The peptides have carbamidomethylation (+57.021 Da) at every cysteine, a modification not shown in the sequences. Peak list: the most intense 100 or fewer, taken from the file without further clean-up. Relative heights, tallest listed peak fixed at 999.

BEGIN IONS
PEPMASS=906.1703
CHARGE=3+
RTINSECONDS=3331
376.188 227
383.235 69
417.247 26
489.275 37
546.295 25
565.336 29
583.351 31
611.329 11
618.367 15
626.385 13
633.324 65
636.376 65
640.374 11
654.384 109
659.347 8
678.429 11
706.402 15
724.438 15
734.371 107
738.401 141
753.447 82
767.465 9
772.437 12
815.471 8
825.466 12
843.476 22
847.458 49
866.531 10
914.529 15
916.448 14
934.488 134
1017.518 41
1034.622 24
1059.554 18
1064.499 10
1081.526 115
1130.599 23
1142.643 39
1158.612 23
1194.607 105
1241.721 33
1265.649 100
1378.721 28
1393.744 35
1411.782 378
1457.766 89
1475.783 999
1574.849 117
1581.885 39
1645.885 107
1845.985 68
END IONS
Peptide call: DLFLPSVVSLAVPLALM(ox)SLTSEVNGK
How sure: confident
Alternative assignments: none
Mods: oxidation on M17
Precursor error: +4.5 ppm
Matched intensity: 81%
Backbone bonds with an ion: 17 of 25
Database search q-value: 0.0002
Measured neutral mass: 2715.489 Da
Stretches of unproven order: D1-F3, P5-V7, S9-L10, V23-K26
Fragment assignments:
376.188 → b3
417.247 → y4
489.275 → b4
546.295 → y5
583.351 → internal PSVVSL
633.324 → y6
734.371 → y7
738.401 → y14++
772.437 → b7
847.458 → y8
934.488 → y9
1064.499 → y10-NH3
1081.526 → y10
1142.643 → b11
1194.607 → y11
1241.721 → b12
1265.649 → y12
1378.721 → y13
1411.782 → y14-CH4SO
1457.766 → y14-H2O
1475.783 → y14
1574.849 → y15
1581.885 → y16-CH4SO
1645.885 → y16
1845.985 → y18

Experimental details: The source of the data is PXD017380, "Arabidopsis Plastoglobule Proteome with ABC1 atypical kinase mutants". The material is from Arabidopsis thaliana. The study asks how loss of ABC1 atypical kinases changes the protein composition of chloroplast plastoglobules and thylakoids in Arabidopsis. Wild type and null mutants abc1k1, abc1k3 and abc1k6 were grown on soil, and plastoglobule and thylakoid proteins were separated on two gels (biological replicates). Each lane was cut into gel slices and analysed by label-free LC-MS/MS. Experimental condition: strain: Col-0; time: 2.5 weeks growth; medium: soil, 16 hour photoperiod. The enzyme used for digestion was trypsin. Instrument | Q Exactive.